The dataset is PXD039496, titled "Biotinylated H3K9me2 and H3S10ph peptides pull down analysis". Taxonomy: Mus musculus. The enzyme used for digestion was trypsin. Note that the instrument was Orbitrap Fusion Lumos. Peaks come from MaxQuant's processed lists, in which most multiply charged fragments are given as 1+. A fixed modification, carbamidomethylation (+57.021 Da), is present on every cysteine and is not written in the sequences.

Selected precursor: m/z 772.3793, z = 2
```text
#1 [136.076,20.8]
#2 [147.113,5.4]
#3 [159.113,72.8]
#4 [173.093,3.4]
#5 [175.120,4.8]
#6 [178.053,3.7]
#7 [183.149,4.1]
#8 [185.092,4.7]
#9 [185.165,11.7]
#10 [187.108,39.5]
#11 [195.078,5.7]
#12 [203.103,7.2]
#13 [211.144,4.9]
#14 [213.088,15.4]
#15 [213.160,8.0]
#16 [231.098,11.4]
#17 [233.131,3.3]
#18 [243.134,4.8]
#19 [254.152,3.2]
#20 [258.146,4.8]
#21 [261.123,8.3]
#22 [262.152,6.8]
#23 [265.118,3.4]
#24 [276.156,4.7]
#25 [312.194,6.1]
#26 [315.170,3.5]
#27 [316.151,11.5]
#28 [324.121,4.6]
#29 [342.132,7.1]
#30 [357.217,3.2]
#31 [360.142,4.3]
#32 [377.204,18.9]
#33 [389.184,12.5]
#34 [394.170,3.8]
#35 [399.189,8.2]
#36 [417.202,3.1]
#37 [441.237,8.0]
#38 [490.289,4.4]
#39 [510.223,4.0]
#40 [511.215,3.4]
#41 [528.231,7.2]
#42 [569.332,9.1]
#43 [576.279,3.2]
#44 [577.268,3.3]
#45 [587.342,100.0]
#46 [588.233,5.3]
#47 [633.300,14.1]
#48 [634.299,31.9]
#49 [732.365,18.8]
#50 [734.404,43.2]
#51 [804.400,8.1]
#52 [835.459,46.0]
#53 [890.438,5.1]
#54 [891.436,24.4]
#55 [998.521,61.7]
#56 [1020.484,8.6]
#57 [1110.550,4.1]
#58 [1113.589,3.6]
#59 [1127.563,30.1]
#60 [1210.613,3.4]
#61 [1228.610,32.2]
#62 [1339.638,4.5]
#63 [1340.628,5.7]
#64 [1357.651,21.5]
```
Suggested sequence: SVETEYTFPLTEK
Confidence: 0.99
Next best: none
Modifications: none
Cleavages seen: 11 of 12
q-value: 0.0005
Source protein: Large ribosomal subunit protein uL10 (Rplp0, P14869)
Position in protein: 252-264
Organism: Mus musculus
Measured neutral mass: 1542.744 Da
Residues the ladder does not order: S1-V2
Matched peaks:
147.11: y1+
276.16: y2+
377.20: y3+
490.29: y4+
587.34: y5+
734.40: y6+
835.46: y7+
998.52: y8+
1127.56: y9+
1228.61: y10+
1357.65: y11+
187.11: b2+
316.15: b3+
417.20: b4+
258.15: y2-H2O+
569.33: y5-H2O+
1210.61: y10-H2O+
1339.64: y11-H2O+
1340.63: y11-NH3+
399.19: b4-H2O+
528.23: b5-H2O+
159.11: a2+
183.15: internal PL-CO
203.10: internal ET-CO
211.14: internal PL
213.09: internal ET-H2O
231.10: internal ET
265.12: internal YT
312.19: internal PLT
342.13: internal ETE-H2O
360.14: internal ETE
441.24: internal PLTE
136.08: immonium Y